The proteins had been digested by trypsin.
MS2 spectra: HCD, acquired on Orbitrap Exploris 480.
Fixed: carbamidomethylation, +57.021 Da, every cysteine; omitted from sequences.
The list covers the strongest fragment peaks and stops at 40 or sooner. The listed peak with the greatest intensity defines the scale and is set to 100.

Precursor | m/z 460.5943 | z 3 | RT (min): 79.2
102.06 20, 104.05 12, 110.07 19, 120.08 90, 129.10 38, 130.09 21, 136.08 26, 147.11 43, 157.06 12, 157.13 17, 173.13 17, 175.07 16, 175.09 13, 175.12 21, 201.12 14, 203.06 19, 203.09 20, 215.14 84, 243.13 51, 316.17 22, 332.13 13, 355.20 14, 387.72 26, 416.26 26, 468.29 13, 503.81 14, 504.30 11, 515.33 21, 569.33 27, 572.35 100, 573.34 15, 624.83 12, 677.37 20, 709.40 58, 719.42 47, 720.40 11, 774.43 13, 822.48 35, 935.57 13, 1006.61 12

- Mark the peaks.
  Imm-E: 102.06
Imm-M: 104.05
Imm-H: 110.07
y1-H2O: 129.10
y1-NH3: 130.09
y1: 147.11
internal MA-CO: 175.09
internal MA: 203.09
a2: 215.14
b2: 243.13
internal MAL: 316.17
internal EMA: 332.13
y7++: 355.20
y9++: 468.29
y10++: 503.81
y11++: 569.33
y6: 572.35
y7: 709.40
y8: 822.48
y9: 935.57
y10: 1006.61

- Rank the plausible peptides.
  LEMALLHGTGPIK (prob. 0.99)

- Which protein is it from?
  HTH-type transcriptional regulator TtuA (pRL100430, Q1M776, Rhizobium johnstonii), residues 142 to 154 (not unique: other genes encoding it, 10).

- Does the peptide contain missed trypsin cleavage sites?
  None.

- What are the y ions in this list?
  y1, y6, y7, y8, y9, y10 and y11.